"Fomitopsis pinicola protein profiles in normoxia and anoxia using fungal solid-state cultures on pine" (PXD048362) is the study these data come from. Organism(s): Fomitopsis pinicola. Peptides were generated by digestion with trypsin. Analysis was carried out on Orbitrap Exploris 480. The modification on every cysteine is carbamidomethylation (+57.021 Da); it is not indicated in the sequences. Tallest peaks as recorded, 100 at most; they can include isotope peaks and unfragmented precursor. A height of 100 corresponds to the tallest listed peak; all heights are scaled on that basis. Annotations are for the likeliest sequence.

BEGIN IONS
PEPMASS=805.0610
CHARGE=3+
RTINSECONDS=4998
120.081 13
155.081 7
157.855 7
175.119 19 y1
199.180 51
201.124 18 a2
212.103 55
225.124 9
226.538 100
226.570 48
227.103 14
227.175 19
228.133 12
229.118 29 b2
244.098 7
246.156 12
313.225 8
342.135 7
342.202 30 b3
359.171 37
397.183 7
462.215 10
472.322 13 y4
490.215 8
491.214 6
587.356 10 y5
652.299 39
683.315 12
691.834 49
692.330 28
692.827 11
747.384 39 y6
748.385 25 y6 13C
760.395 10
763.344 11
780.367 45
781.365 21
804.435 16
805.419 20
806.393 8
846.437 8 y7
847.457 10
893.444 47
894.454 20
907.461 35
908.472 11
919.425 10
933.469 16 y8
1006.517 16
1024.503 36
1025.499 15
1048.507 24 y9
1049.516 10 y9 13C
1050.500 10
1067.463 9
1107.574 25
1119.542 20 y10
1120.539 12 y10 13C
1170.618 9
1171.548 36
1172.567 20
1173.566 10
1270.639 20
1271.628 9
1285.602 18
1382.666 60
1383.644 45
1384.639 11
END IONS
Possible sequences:
  DLILQQGGPEDQADSVCDAIIR (prob. 0.90)
Modifications: only the fixed ones
Molecular formula: C100H165N29O38S
Calculated mass: 2412.1591 Da
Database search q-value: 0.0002
Order taken from the database: D1-L2, L4-Q12, A19-I21
Probably co-isolated: IIPNFMLQGGDFTR/2 at m/z 804.91, with 227.18 is b2 | 780.37 is y7 | 893.44 is y8 | 1171.55 is y10 | 1285.60 is y11